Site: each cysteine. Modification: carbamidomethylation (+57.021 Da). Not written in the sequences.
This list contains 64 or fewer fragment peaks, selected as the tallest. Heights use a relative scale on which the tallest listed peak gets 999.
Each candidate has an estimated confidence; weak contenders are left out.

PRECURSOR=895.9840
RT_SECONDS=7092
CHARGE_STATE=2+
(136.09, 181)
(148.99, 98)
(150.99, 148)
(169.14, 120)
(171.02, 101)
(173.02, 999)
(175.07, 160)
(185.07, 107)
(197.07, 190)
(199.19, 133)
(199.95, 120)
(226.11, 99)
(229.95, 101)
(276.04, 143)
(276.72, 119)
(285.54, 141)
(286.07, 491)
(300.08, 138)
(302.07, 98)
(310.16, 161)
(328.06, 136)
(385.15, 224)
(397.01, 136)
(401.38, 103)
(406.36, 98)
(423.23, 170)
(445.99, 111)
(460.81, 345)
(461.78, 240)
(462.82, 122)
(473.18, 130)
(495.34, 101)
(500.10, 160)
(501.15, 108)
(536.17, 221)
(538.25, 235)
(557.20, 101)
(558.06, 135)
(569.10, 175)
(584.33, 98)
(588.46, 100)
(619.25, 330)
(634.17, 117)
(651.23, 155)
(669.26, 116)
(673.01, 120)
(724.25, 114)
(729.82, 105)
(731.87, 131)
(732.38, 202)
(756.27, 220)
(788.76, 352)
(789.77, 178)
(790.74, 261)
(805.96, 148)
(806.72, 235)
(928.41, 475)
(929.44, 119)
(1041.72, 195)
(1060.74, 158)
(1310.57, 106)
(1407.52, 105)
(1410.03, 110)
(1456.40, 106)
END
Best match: [Carbamyl]-EIVDSYLPVILDMIK
How sure: 0.90
Calculated mass: 1789.9536 Da; Precursor mass error: -0.1 ppm; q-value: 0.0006; Measured neutral mass: 1789.953 Da; Order not shown by the fragments: S5-Y6, P8-V9, L11-K15
Fragment ions:
| m/z | ion |
|---|---|
| 136.09 | imm(Y) |
| 173.02 | b(1)+ |
| 286.07 | b(2)+ |
| 385.15 | b(3)+ |
| 500.10 | b(4)+ |
| 569.10 | b(5)-H2O+ |
| 619.25 | y(5)+ |
| 732.38 | y(6)+ |
| 928.41 | y(8)+ |
| 929.44 | y(8)+ isotope |
| 1041.72 | y(9)+ |

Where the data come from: Peptides were generated by digestion with trypsin. Fragment ions were generated by HCD. Fragment m/z values are accurate only to about 0.5.